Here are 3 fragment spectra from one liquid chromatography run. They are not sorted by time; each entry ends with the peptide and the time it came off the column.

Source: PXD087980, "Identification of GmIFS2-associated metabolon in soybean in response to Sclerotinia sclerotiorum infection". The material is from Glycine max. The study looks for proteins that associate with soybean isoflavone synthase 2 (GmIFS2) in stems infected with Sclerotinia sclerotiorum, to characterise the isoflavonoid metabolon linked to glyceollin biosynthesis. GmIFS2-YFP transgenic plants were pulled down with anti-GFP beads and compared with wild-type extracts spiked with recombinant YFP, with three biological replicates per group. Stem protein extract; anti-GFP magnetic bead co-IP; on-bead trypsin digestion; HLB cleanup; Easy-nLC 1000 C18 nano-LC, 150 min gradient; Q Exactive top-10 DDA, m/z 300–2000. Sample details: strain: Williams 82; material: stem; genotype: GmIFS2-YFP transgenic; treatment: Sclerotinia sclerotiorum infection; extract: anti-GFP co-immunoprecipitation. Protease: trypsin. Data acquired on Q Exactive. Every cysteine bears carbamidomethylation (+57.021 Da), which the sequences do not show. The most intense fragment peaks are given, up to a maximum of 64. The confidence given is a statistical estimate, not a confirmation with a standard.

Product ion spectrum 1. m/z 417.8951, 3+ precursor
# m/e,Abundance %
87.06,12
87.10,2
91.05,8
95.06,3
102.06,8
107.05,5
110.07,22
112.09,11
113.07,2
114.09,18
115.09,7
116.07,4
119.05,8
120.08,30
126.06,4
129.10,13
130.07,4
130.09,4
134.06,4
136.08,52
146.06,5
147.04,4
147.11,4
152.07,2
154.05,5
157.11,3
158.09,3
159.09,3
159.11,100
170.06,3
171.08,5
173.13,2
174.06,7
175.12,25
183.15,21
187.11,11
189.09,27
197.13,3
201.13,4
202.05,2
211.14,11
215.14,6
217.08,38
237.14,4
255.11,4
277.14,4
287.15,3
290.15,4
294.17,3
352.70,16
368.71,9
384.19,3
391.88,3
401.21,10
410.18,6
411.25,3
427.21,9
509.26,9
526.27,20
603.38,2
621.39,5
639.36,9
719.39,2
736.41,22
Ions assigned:
- immonium E, 102.06
- immonium H, 110.07
- immonium R-NH3, 112.09
- a2, 159.11
- b2, 187.11
- y2, 290.15
- y6^2+, 368.71
- y3-NH3, 410.18
- y3, 427.21
- y4, 526.27
- internal PIVHR, 603.38
- y5, 639.36
- y6-NH3, 719.39
- y6, 736.41
Leading candidate: SVSELPIVHRD
ID confidence: high, 99%
Elution time: 10.7 minutes

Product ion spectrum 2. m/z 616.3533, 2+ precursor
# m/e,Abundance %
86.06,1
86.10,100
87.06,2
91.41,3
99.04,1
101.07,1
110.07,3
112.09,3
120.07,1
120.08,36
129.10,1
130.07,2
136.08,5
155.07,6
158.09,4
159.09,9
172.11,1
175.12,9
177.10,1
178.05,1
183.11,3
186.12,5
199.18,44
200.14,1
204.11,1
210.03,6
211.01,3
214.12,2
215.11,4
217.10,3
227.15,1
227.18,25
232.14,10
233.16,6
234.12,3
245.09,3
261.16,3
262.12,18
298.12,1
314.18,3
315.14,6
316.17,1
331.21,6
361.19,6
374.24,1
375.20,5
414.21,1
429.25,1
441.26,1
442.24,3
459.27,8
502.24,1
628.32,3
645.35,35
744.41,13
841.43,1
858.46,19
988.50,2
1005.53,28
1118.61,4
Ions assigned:
- immonium L/I, 86.10
- immonium N, 87.06
- immonium Q, 101.07
- immonium R-NH3, 112.09
- immonium F, 120.08
- y1-NH3, 158.09
- immonium W, 159.09
- y1, 175.12
- internal NV-CO, 186.12
- a2, 199.18
- internal NV, 214.12
- y2-NH3, 215.11
- b2, 227.18
- y2, 232.14
- internal LF-CO, 233.16
- internal FN-CO, 234.12
- internal LF, 261.16
- internal FN, 262.12
- y3-NH3, 314.18
- internal WQ, 315.14
- y3, 331.21
- internal FNV, 361.19
- b3, 374.24
- internal LFN, 375.20
- internal VWQ, 414.21
- y4-H2O, 441.26
- y4-NH3, 442.24
- y4, 459.27
- y5-NH3, 628.32
- y5, 645.35
- y6, 744.41
- y7-NH3, 841.43
- y7, 858.46
- y8-NH3, 988.50
- y8, 1005.53
- y9, 1118.61
Leading candidate: ILFNVWQVGR
ID confidence: high, 99%
Elution time: 42.7 minutes

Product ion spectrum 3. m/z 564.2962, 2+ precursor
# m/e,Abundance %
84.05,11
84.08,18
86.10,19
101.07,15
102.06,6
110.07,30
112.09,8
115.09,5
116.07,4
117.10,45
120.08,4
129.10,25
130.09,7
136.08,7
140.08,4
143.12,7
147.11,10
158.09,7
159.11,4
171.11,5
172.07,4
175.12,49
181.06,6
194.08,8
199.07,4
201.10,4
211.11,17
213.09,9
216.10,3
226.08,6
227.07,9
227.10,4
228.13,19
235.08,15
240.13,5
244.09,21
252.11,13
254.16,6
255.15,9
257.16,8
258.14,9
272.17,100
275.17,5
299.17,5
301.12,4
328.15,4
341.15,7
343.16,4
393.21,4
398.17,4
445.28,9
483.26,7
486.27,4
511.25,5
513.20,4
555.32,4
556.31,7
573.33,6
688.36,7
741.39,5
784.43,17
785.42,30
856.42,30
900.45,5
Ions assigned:
- immonium Q-NH3, 84.05
- immonium K-NH3, 84.08
- immonium L/I, 86.10
- immonium Q, 101.07
- y1-H2O, 129.10
- y1-NH3, 130.09
- y1, 147.11
- b2-NH3, 211.11
- b2, 228.13
- y2-H2O, 257.16
- y2-NH3, 258.14
- y2, 275.17
- internal QGL, 299.17
- internal DQG, 301.12
- internal QDP, 341.15
- b3, 343.16
- y7^2+, 393.21
- internal PDQG, 398.17
- y4, 445.28
- internal PDQGL, 511.25
- y5-NH3, 556.31
- y5, 573.33
- y6, 688.36
- y7, 785.42
- y8, 900.45
Leading candidate: VQDPDQGLQK
ID confidence: fairly high, 90%
Elution time: 9.0 minutes